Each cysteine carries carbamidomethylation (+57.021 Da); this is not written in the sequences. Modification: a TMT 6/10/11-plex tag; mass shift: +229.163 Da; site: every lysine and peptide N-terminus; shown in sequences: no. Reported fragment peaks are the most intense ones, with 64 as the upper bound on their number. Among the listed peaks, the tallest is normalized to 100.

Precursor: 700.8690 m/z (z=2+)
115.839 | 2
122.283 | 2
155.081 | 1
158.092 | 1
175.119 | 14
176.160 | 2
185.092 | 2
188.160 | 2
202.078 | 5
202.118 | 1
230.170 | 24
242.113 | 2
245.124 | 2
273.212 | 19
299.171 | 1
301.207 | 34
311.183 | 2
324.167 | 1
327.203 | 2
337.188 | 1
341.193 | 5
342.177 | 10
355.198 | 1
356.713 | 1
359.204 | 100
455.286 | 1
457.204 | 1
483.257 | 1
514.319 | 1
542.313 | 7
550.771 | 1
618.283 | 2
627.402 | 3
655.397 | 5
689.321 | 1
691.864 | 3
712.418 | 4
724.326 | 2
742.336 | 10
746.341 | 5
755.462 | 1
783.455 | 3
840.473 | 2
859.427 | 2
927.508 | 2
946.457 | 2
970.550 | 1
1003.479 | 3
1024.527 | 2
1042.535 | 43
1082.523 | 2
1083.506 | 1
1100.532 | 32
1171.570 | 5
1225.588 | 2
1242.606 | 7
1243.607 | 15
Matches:
- APGSIGAGSDPSR 0.99
Molecular formula: C55[13C]4H98N17[15N]O21 | Cleavages seen: 11 of 12 | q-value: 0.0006
Labelled peaks:
* 359.204 = y3
* 1042.535 = b10
* 301.207 = b1
* 1100.532 = y12
* 230.170 = tag ion
* 273.212 = a1
* 175.119 = y1
* 342.177 = y3-NH3
* 542.313 = b4
* 655.397 = b5
* 746.341 = y8
* 341.193 = y3-H2O
* 712.418 = b6
* 783.455 = b7
* 1003.479 = y11
* 691.864 = prec-H2O 2+
* 627.402 = a5
* 242.113 = PGS internal
* 927.508 = b9
* 245.124 = y2-NH3
* 1024.527 = b10-H2O
* 859.427 = y9
* 946.457 = y10
* 1082.523 = y12-H2O
* 840.473 = b8
* 185.092 = PS internal
* 618.283 = y6
* 550.771 = y12 2+
* 455.286 = b3
* 514.319 = a4
* 1083.506 = y12-NH3
* 689.321 = y7
* 355.198 = PGSI internal
* 457.204 = y4-NH3
* 158.092 = y1-NH3
* 299.171 = IGAG internal
* 155.081 = PG internal
* 483.257 = PGSIGA internal
* 755.462 = a7

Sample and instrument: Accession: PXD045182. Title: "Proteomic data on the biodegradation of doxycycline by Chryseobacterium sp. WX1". In terms of species, the sample is from Chryseobacterium sp. P567. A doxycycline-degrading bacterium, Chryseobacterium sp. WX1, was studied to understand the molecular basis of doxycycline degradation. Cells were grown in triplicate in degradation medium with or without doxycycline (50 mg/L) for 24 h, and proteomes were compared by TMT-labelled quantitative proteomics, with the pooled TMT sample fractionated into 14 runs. The sample: strain: WX1; material: cells; time: 24 h; medium: doxycycline degradation medium. The proteins were cleaved with trypsin. Which instrument and fragmentation? Orbitrap Exploris 480 and HCD.